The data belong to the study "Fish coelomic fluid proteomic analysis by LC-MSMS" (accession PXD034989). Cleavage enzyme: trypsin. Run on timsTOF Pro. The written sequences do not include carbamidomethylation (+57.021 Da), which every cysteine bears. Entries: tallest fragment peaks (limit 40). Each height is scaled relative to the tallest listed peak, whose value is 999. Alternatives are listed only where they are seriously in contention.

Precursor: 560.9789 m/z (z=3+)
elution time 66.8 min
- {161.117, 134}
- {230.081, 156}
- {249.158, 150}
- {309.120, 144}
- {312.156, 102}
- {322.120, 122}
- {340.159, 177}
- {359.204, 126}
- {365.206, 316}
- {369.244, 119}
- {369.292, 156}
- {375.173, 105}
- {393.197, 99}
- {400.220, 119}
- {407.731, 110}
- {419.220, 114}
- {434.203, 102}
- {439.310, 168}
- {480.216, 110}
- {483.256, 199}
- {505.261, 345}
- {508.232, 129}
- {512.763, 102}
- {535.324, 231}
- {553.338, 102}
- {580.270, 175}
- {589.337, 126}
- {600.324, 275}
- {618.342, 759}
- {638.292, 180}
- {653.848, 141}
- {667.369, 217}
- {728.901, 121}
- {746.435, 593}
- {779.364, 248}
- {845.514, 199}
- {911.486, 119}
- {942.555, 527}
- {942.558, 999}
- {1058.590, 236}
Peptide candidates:
1. SFIYIDPVKIEQTK [0.90]
Mods: none
Error: +0.9 ppm
Intensity explained: 44%
Backbone bonds with an ion: 6 of 13
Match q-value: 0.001
Residues whose order the peaks leave open: S1-I3, Y4-D6, E11-K14
Peak annotations:
- y4, 505.261
- y5, 618.342
- y6, 746.435
- y7, 845.514
- y8, 942.558
- y11++, 667.369
- y5-H2O, 600.324
- y6-NH3++, 365.206
- int DPV, 312.156